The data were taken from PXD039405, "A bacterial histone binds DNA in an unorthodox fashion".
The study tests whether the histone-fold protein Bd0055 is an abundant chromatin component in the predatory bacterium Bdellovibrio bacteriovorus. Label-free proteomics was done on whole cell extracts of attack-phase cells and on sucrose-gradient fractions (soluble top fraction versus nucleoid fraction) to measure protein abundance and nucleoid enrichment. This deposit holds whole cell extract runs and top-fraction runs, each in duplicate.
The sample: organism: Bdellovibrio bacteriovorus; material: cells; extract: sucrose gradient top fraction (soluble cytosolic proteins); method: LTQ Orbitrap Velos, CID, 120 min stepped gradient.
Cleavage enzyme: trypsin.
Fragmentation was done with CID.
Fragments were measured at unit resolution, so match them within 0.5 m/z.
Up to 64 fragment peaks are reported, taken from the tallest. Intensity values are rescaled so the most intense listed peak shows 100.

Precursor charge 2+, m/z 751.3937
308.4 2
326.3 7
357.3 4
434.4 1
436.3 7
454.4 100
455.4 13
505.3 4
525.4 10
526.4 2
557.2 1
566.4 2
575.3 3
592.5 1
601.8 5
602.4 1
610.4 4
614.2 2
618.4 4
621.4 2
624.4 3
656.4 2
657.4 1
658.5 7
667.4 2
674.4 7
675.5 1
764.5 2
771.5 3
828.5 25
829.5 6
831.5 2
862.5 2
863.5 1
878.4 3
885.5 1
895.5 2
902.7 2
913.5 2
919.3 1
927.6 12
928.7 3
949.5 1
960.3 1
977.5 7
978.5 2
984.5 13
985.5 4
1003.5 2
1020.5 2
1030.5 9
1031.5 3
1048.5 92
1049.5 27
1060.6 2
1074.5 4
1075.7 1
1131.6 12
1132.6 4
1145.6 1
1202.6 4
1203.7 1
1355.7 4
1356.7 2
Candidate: GEIAGM(ox)VGM(ox)VAPPLK (secure)
PTMs: oxidation on M6 and oxidation on M9; Formula: C65H112N16O20S2; Precursor mass error: +3.2 ppm; Intensity explained: 84%; Bond coverage: 12 of 14; Precursor neutral mass: 1500.773 Da; Order taken from the database: G1-E2, P13-L14
Ion assignments:
357.3: y3
436.3: y4-H2O
454.4: y4
455.4: y4 isotope
525.4: y5
526.4: y5 isotope
566.4: y11^2
575.3: b6
601.8: y12^2
624.4: y6
658.5: y13^2
674.4: b7
675.5: b7 isotope
771.5: y7
828.5: y8
829.5: y8 isotope
878.4: b9
927.6: y9
928.7: y9 isotope
977.5: b10
978.5: b10 isotope
1020.5: a11
1030.5: b11-H2O
1031.5: b11-H2O isotope
1048.5: b11
1049.5: b11 isotope
1074.5: y10
1075.7: y10 isotope
1131.6: y11
1132.6: y11 isotope
1145.6: b12
1202.6: y12
1203.7: y12 isotope
1355.7: b14
1356.7: b14 isotope